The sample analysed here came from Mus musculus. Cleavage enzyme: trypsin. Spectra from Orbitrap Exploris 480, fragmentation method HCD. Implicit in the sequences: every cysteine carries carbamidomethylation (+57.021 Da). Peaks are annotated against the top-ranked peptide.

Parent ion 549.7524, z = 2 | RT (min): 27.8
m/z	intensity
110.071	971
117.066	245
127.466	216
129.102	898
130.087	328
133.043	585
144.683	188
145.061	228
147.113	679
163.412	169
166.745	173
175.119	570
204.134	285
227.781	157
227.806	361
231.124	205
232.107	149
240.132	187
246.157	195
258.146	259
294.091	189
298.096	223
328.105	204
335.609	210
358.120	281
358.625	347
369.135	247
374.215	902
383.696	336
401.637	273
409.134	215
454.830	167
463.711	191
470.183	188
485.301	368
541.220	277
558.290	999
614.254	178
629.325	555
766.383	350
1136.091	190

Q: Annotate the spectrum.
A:
- imm. H, 110.07
- y1-18, 129.10
- y1-17, 130.09
- imm. C(cam), 133.04
- y1, 147.11
- y2-18, 258.15
- internal-CHA, 369.14
- y7^2+, 383.70
- y8^2+, 463.71
- b4, 470.18
- b5, 541.22
- y5, 558.29
- y6, 629.33
- y7, 766.38

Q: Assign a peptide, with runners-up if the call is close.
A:
#1 ATCHAPGQEK, probability 99%